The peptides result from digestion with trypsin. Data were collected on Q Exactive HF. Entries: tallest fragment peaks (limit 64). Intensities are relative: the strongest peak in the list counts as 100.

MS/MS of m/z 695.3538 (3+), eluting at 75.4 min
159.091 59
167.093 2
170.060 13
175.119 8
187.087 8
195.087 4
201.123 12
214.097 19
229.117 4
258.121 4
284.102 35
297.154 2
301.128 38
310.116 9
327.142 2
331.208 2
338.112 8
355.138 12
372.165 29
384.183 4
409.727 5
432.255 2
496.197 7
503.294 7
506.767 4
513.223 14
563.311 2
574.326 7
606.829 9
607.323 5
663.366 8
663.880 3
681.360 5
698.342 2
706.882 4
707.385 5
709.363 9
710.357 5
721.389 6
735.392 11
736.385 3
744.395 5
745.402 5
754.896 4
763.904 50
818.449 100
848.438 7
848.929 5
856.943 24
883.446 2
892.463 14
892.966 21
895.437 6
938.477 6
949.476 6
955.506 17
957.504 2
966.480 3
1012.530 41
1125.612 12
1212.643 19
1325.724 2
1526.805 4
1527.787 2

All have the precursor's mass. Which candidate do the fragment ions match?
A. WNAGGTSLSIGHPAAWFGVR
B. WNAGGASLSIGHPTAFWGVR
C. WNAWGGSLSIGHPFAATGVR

C; WNAWGGSLSIGHPFAATGVR.

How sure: 0.99
Peak identities: y8 at 818.449, imm W at 159.091, y16^2 at 763.904, y10 at 1012.530, b2 at 301.128, b2-17 at 284.102, b3 at 372.165, y17^2 at 856.943, y18^2 iso1 at 892.966, y12 at 1212.643, y9 at 955.506, y18^2 at 892.463, b3-17 at 355.138, y11 at 1125.612, int SL at 201.123, y15^2 at 735.392, y12^2 at 606.829, y13^2 at 663.366, y1 at 175.119, y17-17^2 at 848.438, y6 at 574.326, y5 at 503.294, y9-17 at 938.477, y7 at 721.389, y19^2 at 949.476, y8^2 at 409.727, y14^2 iso1 at 707.385, int GH at 195.087, y10^2 at 506.767, y14^2 at 706.882, y16 at 1526.805, y16-18^2 at 754.896, int AW at 258.121, y4 at 432.255, y11^2 at 563.311, y3 at 331.208, y18-18^2 at 883.446, y13 at 1325.724, int GH-28 at 167.093